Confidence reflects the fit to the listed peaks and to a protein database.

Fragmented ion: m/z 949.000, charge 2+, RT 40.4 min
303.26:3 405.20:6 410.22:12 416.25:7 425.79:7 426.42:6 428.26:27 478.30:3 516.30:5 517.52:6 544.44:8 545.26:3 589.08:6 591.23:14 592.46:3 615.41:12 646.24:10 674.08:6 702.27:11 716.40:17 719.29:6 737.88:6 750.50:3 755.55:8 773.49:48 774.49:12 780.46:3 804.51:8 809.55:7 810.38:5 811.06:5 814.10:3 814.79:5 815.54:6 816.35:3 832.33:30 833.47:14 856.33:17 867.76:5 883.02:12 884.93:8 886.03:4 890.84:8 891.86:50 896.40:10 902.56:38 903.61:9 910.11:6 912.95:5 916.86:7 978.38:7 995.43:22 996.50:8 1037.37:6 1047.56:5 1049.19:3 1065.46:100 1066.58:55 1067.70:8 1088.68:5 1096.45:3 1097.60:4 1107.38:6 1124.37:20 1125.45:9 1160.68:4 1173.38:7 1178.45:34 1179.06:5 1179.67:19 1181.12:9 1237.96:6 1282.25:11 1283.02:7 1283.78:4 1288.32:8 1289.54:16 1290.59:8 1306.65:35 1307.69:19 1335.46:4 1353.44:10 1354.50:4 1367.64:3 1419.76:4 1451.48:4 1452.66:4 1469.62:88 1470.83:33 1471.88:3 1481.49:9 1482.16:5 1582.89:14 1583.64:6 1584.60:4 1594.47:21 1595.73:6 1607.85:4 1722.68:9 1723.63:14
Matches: {"DAKIYQIYEGTAQIQR": "confident"}
Modifications: none; Chemical formula: C84H133N23O27; Backbone bonds with an ion: 15 of 15; Protein: Medium-chain specific acyl-CoA dehydrogenase, mitochondrial (Acadm, P45952); Residues: 393-408; Species: Mus musculus; Residues the ladder does not order: none
Assigned peaks:
303.26,y2
410.22,b4-H2O
416.25,y3
428.26,b4
544.44,y4
545.26,y4 iso1
591.23,b5
615.41,y5
702.27,b6-NH3
716.40,y6
719.29,b6
773.49,y7
774.49,y7 iso1
804.51,a7
815.54,b7-NH3
816.35,b7-NH3 iso1
832.33,b7
833.47,b7 iso1
856.33,y14 2+
891.86,y15 2+
902.56,y8
903.61,y8 iso1
978.38,b8-NH3
995.43,b8
996.50,b8 iso1
1047.56,y9-H2O
1065.46,y9
1066.58,y9 iso1
1096.45,a9
1107.38,b9-NH3
1124.37,b9
1125.45,b9 iso1
1160.68,y10-H2O
1178.45,y10
1289.54,y11-NH3
1290.59,y11-NH3 iso1
1306.65,y11
1307.69,y11 iso1
1335.46,b12-H2O
1353.44,b12
1354.50,b12 iso1
1452.66,y12-NH3
1469.62,y12
1481.49,b13
1582.89,y13
1722.68,b15

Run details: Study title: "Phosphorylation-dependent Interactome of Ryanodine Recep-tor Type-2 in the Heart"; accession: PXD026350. The sample is from Mus musculus. Sample conditions: material: heart ventricle lysate. Proteins were proteolysed with trypsin. The fragmentation method was CID, and the measurements were made on LTQ Orbitrap Discovery. Fragment m/z values are accurate only to about 0.5.